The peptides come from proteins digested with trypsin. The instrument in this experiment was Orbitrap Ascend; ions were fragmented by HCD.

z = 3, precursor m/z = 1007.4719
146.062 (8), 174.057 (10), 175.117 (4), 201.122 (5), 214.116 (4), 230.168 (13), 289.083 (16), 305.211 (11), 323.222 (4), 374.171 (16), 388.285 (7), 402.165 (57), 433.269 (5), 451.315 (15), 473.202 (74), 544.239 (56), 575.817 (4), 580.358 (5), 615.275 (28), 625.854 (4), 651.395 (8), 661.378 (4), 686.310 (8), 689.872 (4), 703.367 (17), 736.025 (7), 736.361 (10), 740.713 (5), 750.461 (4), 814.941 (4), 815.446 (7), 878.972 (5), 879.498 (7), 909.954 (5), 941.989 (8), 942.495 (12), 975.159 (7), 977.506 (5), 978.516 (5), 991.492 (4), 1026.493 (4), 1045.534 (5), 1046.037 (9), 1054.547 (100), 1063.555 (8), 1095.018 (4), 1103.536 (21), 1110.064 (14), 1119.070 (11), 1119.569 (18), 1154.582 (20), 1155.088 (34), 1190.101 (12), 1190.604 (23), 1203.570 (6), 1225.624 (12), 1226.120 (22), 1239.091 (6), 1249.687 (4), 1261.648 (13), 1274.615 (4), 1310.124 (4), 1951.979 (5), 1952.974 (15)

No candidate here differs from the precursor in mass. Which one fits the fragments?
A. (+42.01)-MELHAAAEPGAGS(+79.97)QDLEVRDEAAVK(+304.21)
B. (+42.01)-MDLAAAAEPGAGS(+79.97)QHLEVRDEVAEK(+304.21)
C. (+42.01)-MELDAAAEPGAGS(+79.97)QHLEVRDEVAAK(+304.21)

B ((+42.01)-MDLAAAAEPGAGS(+79.97)QHLEVRDEVAEK(+304.21)).

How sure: near certain, 99%
Marked peaks: 1054.547 -> y17-H3PO4(2+), 473.202 -> b4, 402.165 -> b3, 544.239 -> b5, 1155.088 -> y19-H3PO4(2+) iso1, 615.275 -> b6, 1190.604 -> y20-H3PO4(2+) iso1, 1226.120 -> y21-H3PO4(2+) iso1, 1103.536 -> y17(2+), 1154.582 -> y19-H3PO4(2+), 1119.569 -> y18-H3PO4(2+) iso1, 374.171 -> a3, 289.083 -> b2, 451.315 -> y1, 942.495 -> y14-H3PO4(2+) iso1, 1190.101 -> y20-H3PO4(2+), 1225.624 -> y21-H3PO4(2+), 1119.070 -> y18-H3PO4(2+), 305.211 -> whole tag, 174.057 -> b1, 941.989 -> y14-H3PO4(2+), 686.310 -> b7, 651.395 -> y3, 146.062 -> a1, 879.498 -> y5, 815.446 -> y11(2+) iso1, 1203.570 -> y19(2+), 1239.091 -> y20(2+), 580.358 -> y2, 978.516 -> y6-NH3 iso1, 878.972 -> y12(2+), 977.506 -> y6-NH3, 814.941 -> y11(2+), 214.116 -> int. AAA, 575.817 -> y7(2+), 1274.615 -> y21(2+), 689.872 -> y9(2+), 750.461 -> y4, 1310.124 -> y22(2+), 1095.018 -> y17-NH3(2+), 1026.493 -> y15(2+), 1249.687 -> y8